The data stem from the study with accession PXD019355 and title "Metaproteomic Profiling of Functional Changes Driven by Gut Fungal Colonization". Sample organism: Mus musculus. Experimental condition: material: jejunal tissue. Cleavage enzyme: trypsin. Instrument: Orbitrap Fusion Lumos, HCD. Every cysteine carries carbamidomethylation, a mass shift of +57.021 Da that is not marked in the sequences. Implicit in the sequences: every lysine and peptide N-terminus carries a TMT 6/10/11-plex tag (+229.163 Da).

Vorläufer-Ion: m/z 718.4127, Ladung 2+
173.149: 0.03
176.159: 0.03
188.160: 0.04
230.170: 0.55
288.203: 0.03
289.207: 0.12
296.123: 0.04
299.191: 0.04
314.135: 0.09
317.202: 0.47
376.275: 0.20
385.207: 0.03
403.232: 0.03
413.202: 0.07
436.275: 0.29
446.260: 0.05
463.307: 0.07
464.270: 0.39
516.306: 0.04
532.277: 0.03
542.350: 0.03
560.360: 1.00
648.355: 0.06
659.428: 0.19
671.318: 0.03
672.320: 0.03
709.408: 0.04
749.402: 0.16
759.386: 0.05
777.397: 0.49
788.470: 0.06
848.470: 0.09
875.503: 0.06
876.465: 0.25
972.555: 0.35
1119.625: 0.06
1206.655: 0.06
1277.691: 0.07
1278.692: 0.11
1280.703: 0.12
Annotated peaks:
| m/z | ion |
|---|---|
| 376.275 | y1 |
| 463.307 | y2 |
| 560.360 | y3 |
| 659.428 | y4 |
| 788.470 | y5 |
| 875.503 | y6 |
| 972.555 | y7 |
| 1119.625 | y8 |
| 317.202 | b1 |
| 464.270 | b2 |
| 648.355 | b4 |
| 777.397 | b5 |
| 876.465 | b6 |
| 542.350 | y3-H2O |
| 446.260 | b2-H2O |
| 759.386 | b5-H2O |
| 289.207 | a1 |
| 436.275 | a2 |
| 749.402 | a5 |
| 848.470 | a6 |
| 709.408 | p-H2O(2+) |
| 296.123 | internal PSE-H2O |
| 314.135 | internal PSE |
| 413.202 | internal PSEV |
| 230.170 | whole tag |
Match: SFPSEVPSK (0.99)
PTMs: only the fixed ones | Calculated mass: 1434.8124 Da | Share of listed intensity explained: 88% | Neutral mass: 1434.811 Da | Specificity: one end was not made by the enzyme